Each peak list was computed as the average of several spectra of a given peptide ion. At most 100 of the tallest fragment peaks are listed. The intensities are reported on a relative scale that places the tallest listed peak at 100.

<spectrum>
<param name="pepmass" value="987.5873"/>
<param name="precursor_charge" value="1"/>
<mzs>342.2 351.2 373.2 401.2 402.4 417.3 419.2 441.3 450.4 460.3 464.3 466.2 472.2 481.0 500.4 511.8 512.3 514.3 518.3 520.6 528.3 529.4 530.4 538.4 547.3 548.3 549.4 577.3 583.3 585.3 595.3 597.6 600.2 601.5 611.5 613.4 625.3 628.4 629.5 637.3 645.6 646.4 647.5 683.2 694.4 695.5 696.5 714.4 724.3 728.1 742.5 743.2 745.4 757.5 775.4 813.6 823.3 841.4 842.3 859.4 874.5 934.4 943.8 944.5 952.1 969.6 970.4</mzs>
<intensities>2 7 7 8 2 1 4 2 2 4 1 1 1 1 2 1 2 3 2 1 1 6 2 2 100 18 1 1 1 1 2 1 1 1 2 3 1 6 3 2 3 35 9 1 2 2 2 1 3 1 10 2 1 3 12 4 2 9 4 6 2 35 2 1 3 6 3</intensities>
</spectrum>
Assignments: y5 (547.3) | y6 +V (646.4) | y7 +E (775.4) | b8 (841.4) | y5 M+1 (548.3) | y6 M+1 (647.5) | b8 M+1 (842.3)
Proposed sequence: LVEVPVGFK 0.99
Chemical formula: C48H78N10O12 | Explained intensity: 49% | Organism: Escherichia coli | Order not fixed by the main ion series: L1-V2, P5-F8

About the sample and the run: The sample under study is from Escherichia coli. The technique used to fragment the peptides was CID. Fragment masses are of low resolution, good to about 0.5 m/z.